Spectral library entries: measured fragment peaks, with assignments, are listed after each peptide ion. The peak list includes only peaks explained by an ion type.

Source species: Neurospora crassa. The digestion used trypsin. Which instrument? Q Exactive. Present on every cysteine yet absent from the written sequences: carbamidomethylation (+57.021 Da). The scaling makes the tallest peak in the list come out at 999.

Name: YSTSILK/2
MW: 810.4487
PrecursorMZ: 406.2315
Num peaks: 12
129.102 304 y1-18
130.086 139 y1-17
136.076 999 imm Y
147.113 228 y1
223.108 116 a2
251.102 50 b2
258.108 74 int. STS-18
260.196 122 y2
276.118 25 int. STS
460.312 34 y4
561.362 42 y5
648.392 98 y6
Confidence: very strong

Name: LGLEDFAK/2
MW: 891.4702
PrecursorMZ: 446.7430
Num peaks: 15
120.081 999 imm F
129.102 246 y1-18
130.086 88 y1-17
143.118 151 a2
147.113 134 y1
171.113 148 b2
200.139 89 y2-18
201.124 60 y2-17
218.150 112 y2
358.161 65 int. LED
365.219 177 y3
480.244 110 y4
609.285 138 y5
722.375 88 y6
779.393 289 y7
Confidence: very strong

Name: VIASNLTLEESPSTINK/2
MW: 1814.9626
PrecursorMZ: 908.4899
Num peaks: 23
129.102 302 y1-18
147.113 140 y1
185.165 999 a2
202.082 204 int. SN
213.160 913 b2
215.139 105 int. LT
228.134 131 int. NL
261.156 461 y2
273.119 166 int. ASN
284.196 238 b3
315.167 153 int. SNL
374.238 133 y3
386.204 215 int. IASN
468.244 177 b5-17
475.289 146 y4
485.270 106 b5
659.371 650 y6
746.404 409 y7
857.427 103 y8-18
875.444 207 y8
1004.492 329 y9
1117.571 302 y10
1218.623 373 y11
Confidence: very strong

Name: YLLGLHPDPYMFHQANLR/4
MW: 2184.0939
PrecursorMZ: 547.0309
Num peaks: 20
104.053 158 imm M
110.072 591 imm H
120.081 162 imm F
136.076 999 imm Y
175.119 87 y1
213.087 73 int. PD
233.128 79 int. PY-28
249.160 401 a2
261.123 81 int. PY
277.155 60 b2
369.704 71 y6^2
421.256 80 int. LGLH
473.284 107 y4
601.342 240 y5
638.816 193 y10^2
738.400 197 y6
744.850 51 y12^2
885.468 146 y7
1016.509 79 y8
1276.626 53 y10
Confidence: very strong

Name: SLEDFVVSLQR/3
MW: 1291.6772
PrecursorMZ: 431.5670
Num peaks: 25
101.071 70 imm Q
120.081 476 imm F
158.092 57 y1-17
173.128 632 a2
175.119 285 y1
187.107 41 int. VS
201.123 282 b2
227.065 48 int. ED-18
235.107 67 int. DF-28
242.150 50 int. LQ
245.076 138 int. ED
263.101 72 int. DF
286.150 142 y2-17
303.176 227 y2
392.144 50 int. EDF
416.261 151 y3
427.182 94 b4-18
445.196 164 b4
486.267 37 y4-17
503.293 999 y4
564.262 53 a5
574.246 42 b5-18
584.348 46 y5-18
592.262 69 b5
602.361 560 y5
Confidence: very strong

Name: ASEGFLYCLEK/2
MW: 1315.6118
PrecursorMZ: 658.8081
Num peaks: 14
102.055 253 imm E
120.081 999 imm F
129.102 254 y1-18
130.087 145 y1-17
131.081 142 a2
136.076 233 imm Y
141.066 128 b2-18
147.113 218 y1
159.076 134 b2
437.185 96 int. LYC
549.267 210 y4
712.331 232 y5
825.416 174 y6
1029.503 125 y8
Confidence: strong